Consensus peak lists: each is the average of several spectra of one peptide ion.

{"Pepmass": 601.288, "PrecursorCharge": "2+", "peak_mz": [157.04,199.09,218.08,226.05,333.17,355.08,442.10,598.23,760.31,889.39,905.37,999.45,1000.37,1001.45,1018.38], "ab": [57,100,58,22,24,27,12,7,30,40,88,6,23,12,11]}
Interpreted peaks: a2 (157.04) | y2 (218.08) | y3 (333.17) | b4 (442.10) | y7 (760.31) | y8 (889.39) | y9-H2O (999.45) | y9-NH3 (1000.37) | y9-NH3 iso1 (1001.45)
Proposed peptide: SPQENELADAK
How sure: 90%
Other contenders: -
Mods: none | Molecular formula: C49H80N14O21 | Calculated monoisotopic mass: 1200.5622 Da | Share of listed intensity explained: 51% | Cleavages seen: 4 of 10

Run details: The biological material was derived from Zea mays. The method of fragmentation was HCD. Fragments were measured at unit resolution, so match them within 0.5 m/z.